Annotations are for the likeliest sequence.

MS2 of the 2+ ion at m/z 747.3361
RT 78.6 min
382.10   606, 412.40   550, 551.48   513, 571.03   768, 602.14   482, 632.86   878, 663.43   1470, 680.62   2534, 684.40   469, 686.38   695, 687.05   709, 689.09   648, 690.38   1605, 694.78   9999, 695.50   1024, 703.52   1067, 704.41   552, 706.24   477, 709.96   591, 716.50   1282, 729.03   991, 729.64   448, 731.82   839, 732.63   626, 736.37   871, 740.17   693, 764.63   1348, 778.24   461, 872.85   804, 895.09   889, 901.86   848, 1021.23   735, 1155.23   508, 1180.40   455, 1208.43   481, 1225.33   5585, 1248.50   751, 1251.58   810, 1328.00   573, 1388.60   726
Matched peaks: y5 at 602.14 | y6 +N at 716.50 | y9 +WYD at 1180.40 | b5 at 663.43 | b6 +D at 778.24 | b10 at 1225.33 | b11 +Y at 1388.60 | b10-NH3 at 1208.43
Proposed peptides:
1. LISWYDNEFGYS: very strong
Error: +4.4 ppm; Protein: Glyceraldehyde-3-phosphate dehydrogenase (GAPDH, P04406); Protein positions: 310-321; Observed mass: 1492.658 Da; Peptide ends: one end was not made by the enzyme

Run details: The specimen is from Homo sapiens. Sample conditions: strain: RERF-LC-KJ; material: cells; health: lung adenocarcinoma. Protein digestion was performed with trypsin. MS2 spectra: CID, acquired on LTQ Orbitrap. Fragment m/z values are accurate only to about 0.5.